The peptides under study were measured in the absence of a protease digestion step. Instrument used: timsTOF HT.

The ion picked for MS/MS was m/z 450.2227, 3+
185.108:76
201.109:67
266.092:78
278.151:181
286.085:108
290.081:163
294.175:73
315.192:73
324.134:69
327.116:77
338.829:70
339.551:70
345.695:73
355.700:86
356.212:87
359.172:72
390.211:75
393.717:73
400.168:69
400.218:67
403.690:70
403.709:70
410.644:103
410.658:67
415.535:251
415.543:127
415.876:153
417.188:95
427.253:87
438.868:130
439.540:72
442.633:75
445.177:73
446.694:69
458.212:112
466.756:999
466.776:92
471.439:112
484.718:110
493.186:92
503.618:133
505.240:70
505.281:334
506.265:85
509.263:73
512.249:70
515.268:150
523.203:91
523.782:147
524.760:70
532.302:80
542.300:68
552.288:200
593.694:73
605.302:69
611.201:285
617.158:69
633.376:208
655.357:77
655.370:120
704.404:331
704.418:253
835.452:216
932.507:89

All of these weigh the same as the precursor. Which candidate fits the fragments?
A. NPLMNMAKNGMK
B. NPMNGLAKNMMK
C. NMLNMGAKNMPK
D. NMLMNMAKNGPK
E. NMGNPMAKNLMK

Candidate E.

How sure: 99%
Fragment annotation: y2 278.15, b3-NH3 286.09, int. NLM 359.17, int. MGNP 400.17, y8++ 466.76, y4 505.28, y9-NH3++ 515.27, y9++ 523.78, y10++ 552.29, y5 633.38, int. PMAKNL 655.36, y6 704.42, y7 835.45, y8 932.51